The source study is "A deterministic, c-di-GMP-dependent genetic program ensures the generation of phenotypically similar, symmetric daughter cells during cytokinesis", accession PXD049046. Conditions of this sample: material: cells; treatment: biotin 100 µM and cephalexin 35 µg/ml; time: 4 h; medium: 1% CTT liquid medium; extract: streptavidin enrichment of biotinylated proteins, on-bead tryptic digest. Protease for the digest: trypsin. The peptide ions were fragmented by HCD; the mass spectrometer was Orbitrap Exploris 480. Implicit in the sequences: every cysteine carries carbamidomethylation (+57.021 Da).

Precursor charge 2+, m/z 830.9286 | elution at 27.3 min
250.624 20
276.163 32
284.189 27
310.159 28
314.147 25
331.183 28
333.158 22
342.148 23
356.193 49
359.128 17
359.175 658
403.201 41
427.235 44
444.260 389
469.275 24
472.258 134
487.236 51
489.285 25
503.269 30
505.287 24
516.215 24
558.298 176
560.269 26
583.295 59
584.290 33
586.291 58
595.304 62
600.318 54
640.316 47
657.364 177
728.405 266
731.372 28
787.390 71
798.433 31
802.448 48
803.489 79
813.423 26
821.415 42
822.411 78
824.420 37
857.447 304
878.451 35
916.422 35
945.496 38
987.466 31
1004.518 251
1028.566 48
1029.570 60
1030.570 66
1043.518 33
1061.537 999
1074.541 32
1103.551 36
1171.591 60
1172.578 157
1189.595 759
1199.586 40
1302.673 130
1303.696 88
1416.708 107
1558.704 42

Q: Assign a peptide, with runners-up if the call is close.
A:
#1 LMNIQGFEAVNPATR (0.99)

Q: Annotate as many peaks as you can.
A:
y10+: 1061.537
y11+: 1189.595
b3+: 359.175
y4+: 444.260
y8+: 857.447
y7+: 728.405
y9+: 1004.518
y6+: 657.364
y5+: 558.298
y11-NH3+: 1172.578
b4+: 472.258
y12+: 1302.673
y13+: 1416.708
p-NH3++: 822.411
b7-NH3+: 787.390
y11++: 595.304
y11-H2O+: 1171.591
b5-NH3+: 583.295
y11-H2O++: 586.291
b5+: 600.318
int(MNIQ): 487.236
y7-NH3++: 356.193
b6-NH3+: 640.316
y4-NH3+: 427.235
b11-H2O+: 1199.586
b10+: 1103.551
b8-NH3+: 916.422
y10-H2O+: 1043.518
y2+: 276.163
b9-NH3+: 987.466
a3+: 331.183
b3-NH3+: 342.148
int(QGF): 333.158

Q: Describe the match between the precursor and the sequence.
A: Using the theoretical m/z of 830.9274, one obtains an error of +1.4 ppm.

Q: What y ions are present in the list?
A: y2, y4, y5, y6, y7, y8, y9, y10, y11, y12 and y13.

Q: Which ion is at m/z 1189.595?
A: That peak, m/z 1189.595, is y11+: the last 11 residues (QGFEAVNPATR), charge 1+.